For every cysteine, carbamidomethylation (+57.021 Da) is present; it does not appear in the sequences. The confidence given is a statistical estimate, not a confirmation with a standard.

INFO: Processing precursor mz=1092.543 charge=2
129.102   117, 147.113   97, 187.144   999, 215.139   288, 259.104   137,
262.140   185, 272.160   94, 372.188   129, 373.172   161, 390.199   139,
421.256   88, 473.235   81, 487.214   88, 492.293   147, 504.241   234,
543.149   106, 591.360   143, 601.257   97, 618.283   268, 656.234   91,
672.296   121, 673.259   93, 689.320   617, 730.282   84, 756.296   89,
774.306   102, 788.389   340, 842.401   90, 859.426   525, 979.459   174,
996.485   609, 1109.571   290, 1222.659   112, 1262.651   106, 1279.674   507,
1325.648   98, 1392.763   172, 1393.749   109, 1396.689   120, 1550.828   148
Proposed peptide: TIGN(deam)SCGTIGLIHAVANNQDK
Match probability: 99%
Modified residues: deamidation on N4 | Share of listed intensity explained: 88% | Source protein: Ubiquitin carboxyl-terminal hydrolase isozyme L1 (UCHL1, P09936) | Location: 85-105 | Species: Homo sapiens | Residues the ladder does not order: T1-I2, N4-C6, G7-T8
Peak labels:
m/z 187.144: a2
m/z 689.320: y6
m/z 996.485: y9
m/z 859.426: y8
m/z 1279.674: y12
m/z 788.389: y7
m/z 1109.571: y10
m/z 215.139: b2
m/z 618.283: y5
m/z 504.241: y4
m/z 262.140: y2
m/z 979.459: y9-NH3
m/z 1392.763: y13
m/z 373.172: y3-NH3
m/z 1550.828: y15
m/z 390.199: y3
m/z 372.188: y3-H2O
m/z 672.296: y6-NH3
m/z 1396.689: b14
m/z 129.102: y1-H2O
m/z 1222.659: y11
m/z 1262.651: y12-NH3
m/z 774.306: b8-H2O
m/z 1325.648: b13
m/z 147.113: y1
m/z 601.257: y5-NH3
m/z 272.160: b3
m/z 673.259: b7-H2O
m/z 842.401: y8-NH3
m/z 487.214: y4-NH3
m/z 421.256: internal-GLIH

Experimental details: The sample was obtained from Homo sapiens. Sample details: clinical group: histologically normal; time: fetal; material: brain; extract: basic reversed-phase peptide fractionation; method: basic reversed-phase fractionation, LTQ Orbitrap Elite; fraction: 18. Fragmentation technique: HCD.